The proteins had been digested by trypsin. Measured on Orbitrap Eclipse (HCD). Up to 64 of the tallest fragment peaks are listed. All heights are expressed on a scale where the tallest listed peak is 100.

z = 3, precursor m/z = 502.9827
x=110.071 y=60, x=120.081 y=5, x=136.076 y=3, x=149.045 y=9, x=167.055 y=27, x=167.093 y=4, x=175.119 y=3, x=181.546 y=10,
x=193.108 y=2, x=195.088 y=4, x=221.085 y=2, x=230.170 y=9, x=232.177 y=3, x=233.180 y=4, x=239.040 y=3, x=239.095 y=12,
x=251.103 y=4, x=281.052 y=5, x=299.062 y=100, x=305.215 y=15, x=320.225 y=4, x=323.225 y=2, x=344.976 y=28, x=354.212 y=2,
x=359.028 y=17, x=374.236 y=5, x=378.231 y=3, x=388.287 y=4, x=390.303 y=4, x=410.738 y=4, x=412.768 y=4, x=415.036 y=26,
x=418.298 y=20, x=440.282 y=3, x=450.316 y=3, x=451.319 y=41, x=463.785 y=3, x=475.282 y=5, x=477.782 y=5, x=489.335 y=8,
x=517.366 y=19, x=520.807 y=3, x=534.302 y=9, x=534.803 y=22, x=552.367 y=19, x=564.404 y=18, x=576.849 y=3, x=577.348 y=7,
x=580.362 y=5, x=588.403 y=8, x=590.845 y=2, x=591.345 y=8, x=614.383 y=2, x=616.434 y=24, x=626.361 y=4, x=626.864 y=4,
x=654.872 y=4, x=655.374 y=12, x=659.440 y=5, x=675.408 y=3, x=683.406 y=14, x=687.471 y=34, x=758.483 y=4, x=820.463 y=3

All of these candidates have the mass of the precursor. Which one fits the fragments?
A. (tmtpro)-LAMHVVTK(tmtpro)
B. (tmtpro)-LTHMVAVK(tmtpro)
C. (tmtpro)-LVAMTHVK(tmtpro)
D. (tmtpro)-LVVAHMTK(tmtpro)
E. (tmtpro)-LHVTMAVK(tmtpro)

D, sequence (tmtpro)-LVVAHMTK(tmtpro).

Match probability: 99%
Peak annotations: imm. H = 110.071, tag ion = 305.215, a1 = 390.303, y4 2+ = 410.738, b5 2+ = 412.768, b1 = 418.298, y1 = 451.319, b2 = 517.366, y2 = 552.367, b3 = 616.434, y3 = 683.406, b4 = 687.471, y4 = 820.463